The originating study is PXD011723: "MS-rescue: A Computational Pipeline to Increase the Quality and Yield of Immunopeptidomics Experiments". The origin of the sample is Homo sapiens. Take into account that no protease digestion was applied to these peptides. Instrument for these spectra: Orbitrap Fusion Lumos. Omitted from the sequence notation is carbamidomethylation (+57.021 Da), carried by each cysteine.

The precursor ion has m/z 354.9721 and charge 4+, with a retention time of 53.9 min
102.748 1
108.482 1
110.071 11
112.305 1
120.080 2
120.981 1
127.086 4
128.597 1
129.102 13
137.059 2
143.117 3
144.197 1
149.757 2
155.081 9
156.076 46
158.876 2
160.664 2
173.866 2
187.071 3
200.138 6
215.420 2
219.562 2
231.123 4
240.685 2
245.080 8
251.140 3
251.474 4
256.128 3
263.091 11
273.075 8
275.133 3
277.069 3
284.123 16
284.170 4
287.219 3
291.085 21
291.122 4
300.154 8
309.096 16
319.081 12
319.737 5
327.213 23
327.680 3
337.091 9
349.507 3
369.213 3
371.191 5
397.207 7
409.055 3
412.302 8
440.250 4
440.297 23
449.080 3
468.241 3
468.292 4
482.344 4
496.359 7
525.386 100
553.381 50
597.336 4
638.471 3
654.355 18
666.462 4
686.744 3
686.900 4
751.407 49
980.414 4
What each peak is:
a5	525.386
b5	553.381
y7	751.407
y1	156.076
b4	440.297
b3	327.213
y6	654.355
internal PGE	284.123
H immonium	110.071
internal PG	155.081
a4	412.302
internal GEL	300.154
internal LPGE	397.207
internal RLLL	496.359
internal AK	200.138
internal GELA	371.191
b6	666.462
internal VRLL	482.344
y5	597.336
internal PG-CO	127.086
y2	284.170
y4	468.292
a2	143.117
y7^3	251.140
internal PGELA	468.241
a6	638.471
internal GE	187.071
y6^2	327.680
Putative peptide: AVRLLLPGELAKH, 99%
PTMs: none
Calculated monoisotopic mass: 1415.8613 Da
Error: -1.4 ppm
Share of listed intensity explained: 71%